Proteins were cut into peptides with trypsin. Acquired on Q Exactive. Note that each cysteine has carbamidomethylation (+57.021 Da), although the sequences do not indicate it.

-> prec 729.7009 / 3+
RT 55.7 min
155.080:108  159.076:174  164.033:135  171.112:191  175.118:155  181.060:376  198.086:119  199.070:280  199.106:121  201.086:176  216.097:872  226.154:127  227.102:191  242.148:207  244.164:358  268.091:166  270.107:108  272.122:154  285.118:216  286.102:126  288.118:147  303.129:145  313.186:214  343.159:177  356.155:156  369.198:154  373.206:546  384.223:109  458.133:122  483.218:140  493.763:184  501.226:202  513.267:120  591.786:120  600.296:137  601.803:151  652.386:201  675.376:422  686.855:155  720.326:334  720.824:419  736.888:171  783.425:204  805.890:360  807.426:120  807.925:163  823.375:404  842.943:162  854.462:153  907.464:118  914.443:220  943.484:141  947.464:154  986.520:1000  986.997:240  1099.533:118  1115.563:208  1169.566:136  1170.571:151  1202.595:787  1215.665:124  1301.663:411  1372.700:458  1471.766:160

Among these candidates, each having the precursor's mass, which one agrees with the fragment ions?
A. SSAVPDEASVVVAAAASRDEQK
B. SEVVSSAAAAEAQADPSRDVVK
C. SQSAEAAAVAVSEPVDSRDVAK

Answer: C, SQSAEAAAVAVSEPVDSRDVAK.

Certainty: 99%
Fragment ions: 675.376 y_6 | 986.520 y_9 +PVD | 493.763 y_9++ | 1115.563 y_10 +E | 1202.595 y_11 +S | 601.803 y_11++ | 1301.663 y_12 +V | 1372.700 y_13 +A | 686.855 y_13++ | 1471.766 y_14 +V | 807.426 y_16++ +AA | 842.943 y_17++ +A | 907.464 y_18++ +E | 216.097 b_2 +SQ | 303.129 b_3 +S | 198.086 b_2-H2O | 199.070 b_2-NH3 | 285.118 b_3-H2O | 286.102 b_3-NH3 | 356.155 b_4-H2O | 159.076 internal-SA | 171.112 internal-AV | 199.106 internal-EP-CO | 201.086 internal-AE | 227.102 internal-EP | 242.148 internal-AAV | 270.107 internal-SAE-H2O | 272.122 internal-AEA | 288.118 internal-SAE | 313.186 internal-AAAV | 343.159 internal-AEAA | 807.925 y_16++ isotope